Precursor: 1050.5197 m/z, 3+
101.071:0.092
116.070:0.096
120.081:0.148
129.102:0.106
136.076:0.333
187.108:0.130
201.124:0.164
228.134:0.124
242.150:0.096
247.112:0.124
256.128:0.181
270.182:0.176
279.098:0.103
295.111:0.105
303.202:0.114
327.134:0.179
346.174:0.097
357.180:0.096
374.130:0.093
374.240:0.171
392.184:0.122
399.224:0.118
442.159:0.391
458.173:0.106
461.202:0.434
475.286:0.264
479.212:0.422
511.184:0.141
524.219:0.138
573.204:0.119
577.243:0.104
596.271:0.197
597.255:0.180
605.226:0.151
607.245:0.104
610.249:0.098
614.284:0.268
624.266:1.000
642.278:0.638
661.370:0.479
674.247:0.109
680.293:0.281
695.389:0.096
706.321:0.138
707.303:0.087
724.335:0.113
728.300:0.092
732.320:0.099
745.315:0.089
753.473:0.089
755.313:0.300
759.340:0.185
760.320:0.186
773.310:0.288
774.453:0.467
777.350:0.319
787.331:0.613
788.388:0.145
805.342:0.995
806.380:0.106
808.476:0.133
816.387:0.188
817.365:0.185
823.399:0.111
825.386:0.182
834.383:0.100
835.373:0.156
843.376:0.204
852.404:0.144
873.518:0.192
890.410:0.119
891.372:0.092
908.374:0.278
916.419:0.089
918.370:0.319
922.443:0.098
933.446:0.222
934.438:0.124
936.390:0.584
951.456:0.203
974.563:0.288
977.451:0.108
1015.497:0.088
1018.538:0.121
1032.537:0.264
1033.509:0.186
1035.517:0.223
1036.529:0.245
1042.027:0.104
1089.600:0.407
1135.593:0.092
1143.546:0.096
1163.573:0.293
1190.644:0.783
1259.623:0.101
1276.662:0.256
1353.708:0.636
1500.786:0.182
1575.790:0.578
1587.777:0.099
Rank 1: VSSYENNKLQIGDNSFYTDTVIWTAGVK - 99%
Calculated monoisotopic mass: 3148.5353 Da
Precursor mass error: +0.6 ppm
Matched intensity: 33%
Source protein: NADH:ubiquinone reductase (non-electrogenic) (Celly_2838, F0RBK5)
Residues: 235-262
Organism: Cellulophaga lytica
Ions assigned:
| m/z | ion |
|---|---|
| 101.071 | imm(Q) |
| 120.081 | imm(F) |
| 129.102 | y1-18 |
| 136.076 | imm(Y) |
| 187.108 | b2 |
| 228.134 | int AGV |
| 256.128 | b3-18 |
| 303.202 | y3 |
| 374.130 | int GDNS |
| 374.240 | y4 |
| 475.286 | y5 |
| 661.370 | y6 |
| 680.293 | b6 |
| 774.453 | y7 |
| 816.387 | b15-18^2 |
| 825.386 | b15^2 |
| 873.518 | y8 |
| 890.410 | b16-17^2 |
| 922.443 | b8 |
| 974.563 | y9 |
| 1035.517 | b9 |
| 1036.529 | b9 M+1 |
| 1089.600 | y10 |
| 1163.573 | b10 |
| 1190.644 | y11 |
| 1259.623 | b11-17 |
| 1276.662 | b11 |
| 1353.708 | y12 |
| 1500.786 | y13 |

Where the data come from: The study covers Cellulophaga lytica and Pseudosulfitobacter pseudonitzschiae. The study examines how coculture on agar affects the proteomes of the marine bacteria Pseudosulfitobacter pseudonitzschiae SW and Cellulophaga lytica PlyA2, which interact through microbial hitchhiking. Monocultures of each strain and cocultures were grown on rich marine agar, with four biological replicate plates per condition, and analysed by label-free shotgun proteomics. Cells harvested from RMAR agar plates, lysed in SDS/DTT buffer by sonication, digested using protein aggregation capture on microparticles; nano-LC (nLC1000) Orbitrap Exploris 480 data-dependent MS/MS, label-free quantification with MaxQuant. Recorded for this sample: material: cells from agar colonies; medium: RMAR agar (1.2% agar). The protease used was trypsin. Precursors were fragmented using HCD; instrument: Orbitrap Exploris 480.